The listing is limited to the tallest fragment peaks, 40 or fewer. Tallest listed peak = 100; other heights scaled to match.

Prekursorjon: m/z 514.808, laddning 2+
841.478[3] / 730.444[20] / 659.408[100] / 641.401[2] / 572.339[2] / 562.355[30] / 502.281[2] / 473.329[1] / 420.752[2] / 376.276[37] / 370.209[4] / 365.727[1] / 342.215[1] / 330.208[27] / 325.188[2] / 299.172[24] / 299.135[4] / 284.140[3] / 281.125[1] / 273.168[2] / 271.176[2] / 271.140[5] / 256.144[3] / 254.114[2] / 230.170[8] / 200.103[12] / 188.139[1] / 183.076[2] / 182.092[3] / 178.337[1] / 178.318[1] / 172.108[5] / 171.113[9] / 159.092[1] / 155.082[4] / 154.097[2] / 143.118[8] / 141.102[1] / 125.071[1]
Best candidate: VAQAPWK(tmt)
Confidence: 98%
Monoisotopic mass: 1027.6018 Da
Bond coverage: 5 of 6
Protein match: Carbamoyl-phosphate synthase [ammonia], mitochondrial (CPS1, P31327)
Measured neutral mass: 1027.601 Da
Stretches of unproven order: V1-A2
Assigned peaks:
841.478[3] = y5-NH3 / 730.444[20] = y4 / 659.408[100] = y3 / 641.401[2] = y3-H2O / 572.339[2] = unknown / 562.355[30] = y2 / 502.281[2] = unknown / 473.329[1] = unknown / 420.752[2] = unknown / 376.276[37] = y1 / 370.209[4] = b4 / 365.727[1] = y4 2+ / 342.215[1] = a4 / 330.208[27] = unknown / 325.188[2] = unknown / 299.172[24] = b3 / 299.135[4] = unknown / 284.140[3] = internal-PW / 281.125[1] = unknown / 273.168[2] = unknown / 271.176[2] = a3 / 271.140[5] = internal-AQA / 256.144[3] = internal-PW-CO / 254.114[2] = unknown / 230.170[8] = intact tag / 200.103[12] = internal-AQ / 188.139[1] = unknown / 183.076[2] = unknown / 182.092[3] = unknown / 178.337[1] = unknown / 178.318[1] = unknown / 172.108[5] = internal-AQ-CO / 171.113[9] = b2 / 159.092[1] = W immonium / 155.082[4] = unknown / 154.097[2] = unknown / 143.118[8] = a2 / 141.102[1] = unknown / 125.071[1] = unknown

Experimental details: Species of origin: Homo sapiens. Recorded for this sample: material: cultured cells. Protein cleavage by trypsin. Tandem mass spectra were obtained on Orbitrap Fusion Lumos by means of HCD fragmentation.